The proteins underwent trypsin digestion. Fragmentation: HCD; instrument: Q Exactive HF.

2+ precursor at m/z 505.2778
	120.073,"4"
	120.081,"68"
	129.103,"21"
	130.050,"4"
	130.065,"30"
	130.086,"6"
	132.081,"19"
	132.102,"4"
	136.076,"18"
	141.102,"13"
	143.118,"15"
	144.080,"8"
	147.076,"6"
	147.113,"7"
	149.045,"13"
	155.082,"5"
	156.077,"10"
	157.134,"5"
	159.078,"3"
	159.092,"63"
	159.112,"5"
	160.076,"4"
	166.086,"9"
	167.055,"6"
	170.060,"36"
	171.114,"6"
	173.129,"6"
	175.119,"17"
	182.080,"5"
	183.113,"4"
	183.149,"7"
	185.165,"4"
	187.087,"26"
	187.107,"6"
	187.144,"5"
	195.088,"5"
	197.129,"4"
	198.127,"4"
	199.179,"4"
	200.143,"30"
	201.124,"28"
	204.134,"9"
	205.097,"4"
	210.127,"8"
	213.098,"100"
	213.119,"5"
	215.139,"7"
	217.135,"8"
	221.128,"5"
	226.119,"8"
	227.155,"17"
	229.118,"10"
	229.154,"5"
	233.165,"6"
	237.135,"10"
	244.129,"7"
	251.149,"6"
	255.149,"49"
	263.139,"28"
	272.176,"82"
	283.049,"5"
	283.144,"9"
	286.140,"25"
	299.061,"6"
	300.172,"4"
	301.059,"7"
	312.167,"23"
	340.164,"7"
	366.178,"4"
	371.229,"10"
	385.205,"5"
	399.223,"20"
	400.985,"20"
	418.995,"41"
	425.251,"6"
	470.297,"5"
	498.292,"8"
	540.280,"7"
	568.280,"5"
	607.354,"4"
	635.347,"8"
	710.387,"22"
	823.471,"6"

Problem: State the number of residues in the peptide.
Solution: The peptide has 9 residues.

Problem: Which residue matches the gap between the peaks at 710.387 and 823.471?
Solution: With a residue mass of 113.084, leucine or isoleucine (L/I) matches the gap of 113.084.

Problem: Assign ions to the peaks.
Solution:
y2 213.098
y3 312.167
y4 425.251
y5 540.280
y7 710.387
y8 823.471
b2 300.172
y2-H2O 195.088
y6-H2O 635.347
a2 272.176
internal GLD 286.140
internal IGLD 399.223
Imm-W 159.092

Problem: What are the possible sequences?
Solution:
#1 WIGLDLVHG (confidence 0.99)

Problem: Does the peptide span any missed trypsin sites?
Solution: No, none.

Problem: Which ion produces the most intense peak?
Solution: m/z 213.098 is labelled y2, which refers to the last 2 residues (HG), charge 1+.

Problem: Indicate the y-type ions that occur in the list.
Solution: y2, y3, y4, y5, y7 and y8.

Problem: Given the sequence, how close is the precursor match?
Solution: Error in ppm: +1.8 (calculated m/z 505.2769).